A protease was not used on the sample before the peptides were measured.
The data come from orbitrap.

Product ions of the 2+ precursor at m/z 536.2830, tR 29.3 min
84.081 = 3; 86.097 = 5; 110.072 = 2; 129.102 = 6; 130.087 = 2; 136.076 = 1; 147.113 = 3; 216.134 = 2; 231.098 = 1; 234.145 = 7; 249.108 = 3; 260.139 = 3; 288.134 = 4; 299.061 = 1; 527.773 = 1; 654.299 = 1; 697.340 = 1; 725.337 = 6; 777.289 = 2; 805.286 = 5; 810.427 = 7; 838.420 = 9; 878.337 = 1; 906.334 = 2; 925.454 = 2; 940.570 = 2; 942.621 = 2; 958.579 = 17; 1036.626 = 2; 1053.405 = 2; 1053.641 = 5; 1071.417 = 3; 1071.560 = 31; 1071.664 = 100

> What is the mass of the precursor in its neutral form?
The m/z less the proton mass (1.00728), all multiplied by 2, is 1070.551 Da.

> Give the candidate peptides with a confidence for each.
NRYYGAISK [almost certain, 99%]

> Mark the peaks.
84.081 (immonium K-NH3), 86.097 (immonium L/I), 129.102 (y1-H2O), 130.087 (y1-NH3), 136.076 (immonium Y), 147.113 (y1), 216.134 (y2-H2O), 234.145 (y2), 527.773 (precursor-NH3²⁺), 654.299 (b5), 697.340 (a6), 725.337 (b6), 810.427 (a7), 838.420 (b7), 925.454 (b8), 1071.560 (precursor)

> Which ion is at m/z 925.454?
m/z 925.454 represents b8, namely the first 8 residues (NRYYGAIS), charge 1+.

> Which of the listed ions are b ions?
b5, b6, b7 and b8.

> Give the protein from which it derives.
Nipped-B-like protein (NIPBL, Q6KC79), residues 2111 to 2119.

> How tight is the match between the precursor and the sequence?
Expected m/z 536.2827; deviation +0.5 ppm.